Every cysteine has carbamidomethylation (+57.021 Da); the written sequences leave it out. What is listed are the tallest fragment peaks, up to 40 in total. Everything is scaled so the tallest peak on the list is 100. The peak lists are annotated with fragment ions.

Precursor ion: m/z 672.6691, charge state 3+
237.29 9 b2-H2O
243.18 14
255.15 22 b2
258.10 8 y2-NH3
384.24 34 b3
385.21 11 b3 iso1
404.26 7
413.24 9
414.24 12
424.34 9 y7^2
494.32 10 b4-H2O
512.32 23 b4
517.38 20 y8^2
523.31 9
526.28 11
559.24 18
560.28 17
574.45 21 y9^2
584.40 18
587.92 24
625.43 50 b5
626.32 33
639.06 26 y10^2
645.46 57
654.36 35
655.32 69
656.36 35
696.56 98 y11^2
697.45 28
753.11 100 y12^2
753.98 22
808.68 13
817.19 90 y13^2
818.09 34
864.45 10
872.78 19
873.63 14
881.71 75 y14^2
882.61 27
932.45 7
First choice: [Formyl]-ILEQIDENWSKEDLQK - 85%; or none of these - 15%
PTMs: formylation on the N-terminus | Chemical formula: C88H138N22O32 | Calculated monoisotopic mass: 2014.9848 Da | Explained intensity: 53% | Precursor neutral mass: 2014.985 Da | Residues whose order the peaks leave open: I1-L2, S10-K16

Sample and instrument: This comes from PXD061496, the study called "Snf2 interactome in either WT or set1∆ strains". Sampled organism(s): Saccharomyces cerevisiae. Experimental condition: material: Snf2-GFP affinity purification; extract: GFP nanobody pull-down, in-gel trypsin digest. For digestion, trypsin was used. Instrument for these spectra: Orbitrap Fusion. Fragment m/z values are accurate only to about 0.5.